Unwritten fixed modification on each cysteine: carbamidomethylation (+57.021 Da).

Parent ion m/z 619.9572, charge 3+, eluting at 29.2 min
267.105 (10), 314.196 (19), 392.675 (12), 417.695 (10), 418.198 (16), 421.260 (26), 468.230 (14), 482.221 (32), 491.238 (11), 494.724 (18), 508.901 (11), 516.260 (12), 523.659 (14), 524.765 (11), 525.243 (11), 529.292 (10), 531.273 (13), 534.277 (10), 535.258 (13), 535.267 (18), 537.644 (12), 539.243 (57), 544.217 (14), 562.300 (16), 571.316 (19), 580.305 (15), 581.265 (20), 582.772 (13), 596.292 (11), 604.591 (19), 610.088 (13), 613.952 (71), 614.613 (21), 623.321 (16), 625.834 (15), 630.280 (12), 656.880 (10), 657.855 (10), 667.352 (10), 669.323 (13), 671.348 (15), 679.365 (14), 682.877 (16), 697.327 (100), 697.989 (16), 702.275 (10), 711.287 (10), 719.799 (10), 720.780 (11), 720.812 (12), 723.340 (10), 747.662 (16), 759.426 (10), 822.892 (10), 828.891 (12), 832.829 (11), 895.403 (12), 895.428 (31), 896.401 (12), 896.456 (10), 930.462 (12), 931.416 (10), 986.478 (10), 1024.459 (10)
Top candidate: RETFYHENGTSDFVR
Certainty: high
Other possibilities: none close
PTMs: none | Molecular formula: C81H116N24O27 | Monoisotopic mass: 1856.8442 Da | Explained intensity: 38% | Backbone bonds with an ion: 7 of 14 | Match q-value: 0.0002 | Protein match: DNA topoisomerase (ATP-hydrolyzing) (NEF87_004584, A0ABY6I0S3) | Position in protein: 242-256 | Observed mass: 1856.850 Da
Explained peaks:
421.260 → y3 +FVR
623.321 → y5 +SD
895.428 → y8 +NGT
1024.459 → y9 +E
581.265 → y10++ +H
534.277 → b4
697.327 → b5 +Y
417.695 → b6++ +H
482.221 → b7++ +E
539.243 → b8++ +N
516.260 → b4-H2O
613.952 → precursor-H2O+++
544.217 → int YHEN

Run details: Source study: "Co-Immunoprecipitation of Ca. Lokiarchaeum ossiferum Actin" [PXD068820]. Source species: Candidatus Lokiarchaeum ossiferum. Proteins were proteolysed with trypsin. MS/MS acquired on timsTOF HT.